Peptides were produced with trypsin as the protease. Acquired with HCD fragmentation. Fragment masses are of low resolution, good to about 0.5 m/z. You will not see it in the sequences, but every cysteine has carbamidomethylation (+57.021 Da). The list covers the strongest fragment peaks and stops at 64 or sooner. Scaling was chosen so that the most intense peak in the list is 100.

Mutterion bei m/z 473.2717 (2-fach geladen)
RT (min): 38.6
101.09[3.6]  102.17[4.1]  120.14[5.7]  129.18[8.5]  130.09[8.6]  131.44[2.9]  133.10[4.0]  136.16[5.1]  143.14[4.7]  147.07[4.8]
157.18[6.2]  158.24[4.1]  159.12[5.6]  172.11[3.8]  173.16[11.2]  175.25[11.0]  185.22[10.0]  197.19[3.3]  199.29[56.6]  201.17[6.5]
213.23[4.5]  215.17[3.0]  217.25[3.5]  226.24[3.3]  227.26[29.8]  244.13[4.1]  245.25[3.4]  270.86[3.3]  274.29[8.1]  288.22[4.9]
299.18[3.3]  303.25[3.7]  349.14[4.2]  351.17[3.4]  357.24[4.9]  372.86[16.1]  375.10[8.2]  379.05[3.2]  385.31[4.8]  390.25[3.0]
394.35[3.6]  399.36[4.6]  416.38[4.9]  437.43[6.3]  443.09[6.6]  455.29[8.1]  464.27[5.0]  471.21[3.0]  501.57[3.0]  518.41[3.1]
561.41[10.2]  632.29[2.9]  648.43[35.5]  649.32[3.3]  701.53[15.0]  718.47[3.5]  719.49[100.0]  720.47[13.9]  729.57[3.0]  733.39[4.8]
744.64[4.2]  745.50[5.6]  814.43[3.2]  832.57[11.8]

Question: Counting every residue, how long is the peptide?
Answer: Residues: 9.

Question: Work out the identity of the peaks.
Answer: 157.18 = y1-H2O | 175.25 = y1 | 199.29 = a2 | 227.26 = b2 | 385.31 = b4 | 561.41 = y5 | 648.43 = y6 | 649.32 = y6 iso1 | 701.53 = y7-H2O | 719.49 = y7 | 720.47 = y7 iso1 | 832.57 = y8

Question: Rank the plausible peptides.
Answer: LLASGEISR
Est. probability: 0.99

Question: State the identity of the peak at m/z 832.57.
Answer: The signal at m/z 832.57 is annotated y8: the last 8 residues (LASGEISR), charge 1+.